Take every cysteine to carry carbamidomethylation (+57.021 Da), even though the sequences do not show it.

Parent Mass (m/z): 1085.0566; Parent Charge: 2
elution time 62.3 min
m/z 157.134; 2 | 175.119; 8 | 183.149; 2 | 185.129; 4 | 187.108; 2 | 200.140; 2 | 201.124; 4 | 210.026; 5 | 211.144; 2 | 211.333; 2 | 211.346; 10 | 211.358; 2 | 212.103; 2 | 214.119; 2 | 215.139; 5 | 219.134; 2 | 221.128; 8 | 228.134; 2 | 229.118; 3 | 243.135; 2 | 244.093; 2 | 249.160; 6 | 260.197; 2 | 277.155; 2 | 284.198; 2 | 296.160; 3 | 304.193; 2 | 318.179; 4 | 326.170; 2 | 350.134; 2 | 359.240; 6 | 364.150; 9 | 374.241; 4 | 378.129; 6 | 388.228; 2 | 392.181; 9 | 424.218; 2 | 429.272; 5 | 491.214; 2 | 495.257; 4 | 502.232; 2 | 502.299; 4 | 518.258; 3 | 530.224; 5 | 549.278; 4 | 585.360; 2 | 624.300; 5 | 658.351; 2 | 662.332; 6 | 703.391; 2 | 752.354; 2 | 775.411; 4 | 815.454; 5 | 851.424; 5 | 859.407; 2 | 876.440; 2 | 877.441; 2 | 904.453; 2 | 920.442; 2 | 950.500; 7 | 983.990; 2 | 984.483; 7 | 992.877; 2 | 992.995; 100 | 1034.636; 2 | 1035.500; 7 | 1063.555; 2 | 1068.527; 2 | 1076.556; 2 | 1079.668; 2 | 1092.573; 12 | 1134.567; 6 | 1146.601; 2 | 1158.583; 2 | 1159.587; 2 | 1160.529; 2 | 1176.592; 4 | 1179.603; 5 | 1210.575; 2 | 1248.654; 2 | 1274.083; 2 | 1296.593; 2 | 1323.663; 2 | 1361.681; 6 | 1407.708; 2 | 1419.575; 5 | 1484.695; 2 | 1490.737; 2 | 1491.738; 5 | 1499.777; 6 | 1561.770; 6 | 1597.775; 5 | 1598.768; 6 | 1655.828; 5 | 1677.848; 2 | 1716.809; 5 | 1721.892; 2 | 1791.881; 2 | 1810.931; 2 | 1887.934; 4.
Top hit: ALPPTQAEQVVMEICQNLK - 99%
PTMs: only the fixed ones
Elemental formula: C93H157N25O30S2
Precursor error: +0.8 ppm
From protein: Slr1342 protein (slr1342, P74079)
Location: 53-71
Organism: Synechocystis sp.
Residues the ladder does not order: A1-L2, P4-Q6, E8-V10, L18-K19
Fragment annotation: 260.197 y2, 374.241 y3, 502.299 y4, 662.332 y5, 775.411 y6, 904.453 y7, 1035.500 y8, 1134.567 y9, 1490.737 y12, 1561.770 y13, 1887.934 y16, 992.995 y17^2, 185.129 b2, 983.990 y17-H2O^2, 984.483 y17-NH3^2, 157.134 a2, 296.160 int. PPT, 424.218 int. PPTQ, 495.257 int. PPTQA, 624.300 int. PPTQAE

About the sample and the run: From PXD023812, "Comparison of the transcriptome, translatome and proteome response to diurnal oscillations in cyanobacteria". Sample source (organism): Synechocystis sp. PCC 6803 substr. GT-I. Recorded for this sample: strain: PCC 6803 substrain GT-I; material: cells; medium: BG-11; setting: turbidostat photobioreactor, artificial day-night light regime, 7% CO2. Digested with trypsin. Mass spectrometer Q Exactive HF, fragmentation HCD.